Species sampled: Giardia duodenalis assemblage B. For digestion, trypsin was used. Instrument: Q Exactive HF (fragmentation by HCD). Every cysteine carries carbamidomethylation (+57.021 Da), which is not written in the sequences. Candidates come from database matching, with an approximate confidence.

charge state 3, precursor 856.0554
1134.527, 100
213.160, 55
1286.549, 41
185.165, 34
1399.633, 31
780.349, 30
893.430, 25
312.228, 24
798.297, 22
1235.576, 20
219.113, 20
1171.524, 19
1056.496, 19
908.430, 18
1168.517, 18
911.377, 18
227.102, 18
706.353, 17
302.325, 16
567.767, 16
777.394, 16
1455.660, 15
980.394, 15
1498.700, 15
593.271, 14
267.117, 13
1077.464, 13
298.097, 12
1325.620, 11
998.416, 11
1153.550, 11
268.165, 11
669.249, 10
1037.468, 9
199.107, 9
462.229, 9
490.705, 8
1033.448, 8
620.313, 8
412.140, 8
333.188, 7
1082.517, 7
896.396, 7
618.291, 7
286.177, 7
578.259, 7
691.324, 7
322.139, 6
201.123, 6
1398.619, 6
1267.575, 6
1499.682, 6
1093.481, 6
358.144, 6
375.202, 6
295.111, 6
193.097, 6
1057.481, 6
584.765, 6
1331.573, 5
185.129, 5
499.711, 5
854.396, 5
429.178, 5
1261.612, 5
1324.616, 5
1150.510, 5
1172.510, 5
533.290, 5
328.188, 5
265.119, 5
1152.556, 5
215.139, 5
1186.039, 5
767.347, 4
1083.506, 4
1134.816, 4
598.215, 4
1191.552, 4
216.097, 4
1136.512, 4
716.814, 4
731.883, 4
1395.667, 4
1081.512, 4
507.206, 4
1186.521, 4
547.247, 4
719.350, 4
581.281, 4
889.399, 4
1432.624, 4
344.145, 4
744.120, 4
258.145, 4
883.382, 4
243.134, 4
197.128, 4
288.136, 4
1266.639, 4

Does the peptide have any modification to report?
No reportable modification.

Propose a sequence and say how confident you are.
CHNWAEISLGYTPEMALMEASR
How sure: almost certain, 99%

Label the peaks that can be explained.
258.15: internal-SLG | 288.14: y5-H2O^2 | 298.10: b2 | 322.14: internal-GYT | 333.19: y3 | 358.14: internal-PEM | 412.14: b3 | 429.18: internal-PEMA | 462.23: y4 | 490.71: b8-H2O^2 | 499.71: b8^2 | 547.25: b9-H2O^2 | 567.77: y10^2 | 584.77: b10^2 | 593.27: y5 | 598.22: b4 | 618.29: y11^2 | 669.25: b5 | 706.35: y6 | 716.81: b12^2 | 777.39: y7 | 798.30: b6 | 883.38: a7 | 908.43: y8 | 911.38: b7 | 980.39: b8-H2O | 998.42: b8 | 1037.47: y9 | 1093.48: b9-H2O | 1134.53: y10 | 1150.51: b10-H2O | 1168.52: b10 | 1235.58: y11 | 1331.57: b11 | 1432.62: b12 | 1455.66: y13

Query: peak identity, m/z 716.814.
The ion b12^2 gives the peak at m/z 716.814; it corresponds to the first 12 residues (CHNWAEISLGYT), charge 2+.

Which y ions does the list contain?
y3, y4, y5, y6, y7, y8, y9, y10, y11 and y13.